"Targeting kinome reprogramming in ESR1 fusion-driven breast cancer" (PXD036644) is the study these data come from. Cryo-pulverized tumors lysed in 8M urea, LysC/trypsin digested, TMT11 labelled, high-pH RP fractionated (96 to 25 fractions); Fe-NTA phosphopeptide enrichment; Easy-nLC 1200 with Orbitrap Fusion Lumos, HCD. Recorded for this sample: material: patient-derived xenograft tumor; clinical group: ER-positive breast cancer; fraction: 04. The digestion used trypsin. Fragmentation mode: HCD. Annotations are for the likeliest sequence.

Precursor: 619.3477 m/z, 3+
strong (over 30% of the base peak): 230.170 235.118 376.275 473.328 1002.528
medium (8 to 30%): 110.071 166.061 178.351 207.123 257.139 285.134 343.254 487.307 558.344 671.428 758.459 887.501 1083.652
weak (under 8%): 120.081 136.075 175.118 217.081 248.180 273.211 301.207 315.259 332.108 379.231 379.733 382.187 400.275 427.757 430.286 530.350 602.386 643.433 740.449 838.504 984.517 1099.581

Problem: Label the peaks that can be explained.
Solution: immonium H 110.071, immonium F 120.081, int(PH-CO) 207.123, int(SE) 217.081, whole tag 230.170, int(PH) 235.118, int(HF-CO) 257.139, int(HF) 285.134, a1 315.259, int(SED) 332.108, b1 343.254, y1 376.275, y4(2+) 379.231, int(PHF) 382.187, y5(2+) 427.757, b2 430.286, y2 473.328, b3 487.307, a4 530.350, b4 558.344, y3-H2O 602.386, a5 643.433, b5 671.428, b6-H2O 740.449, b6 758.459, b7 887.501, b8-H2O 984.517, b8 1002.528, b9 1099.581

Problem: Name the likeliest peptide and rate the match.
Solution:
* [TMT6plex]-LSGALSEDPHFPK[TMT6plex] (confidence 99%)

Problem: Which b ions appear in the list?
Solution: b1, b2, b3, b4, b5, b6, b7, b8 and b9.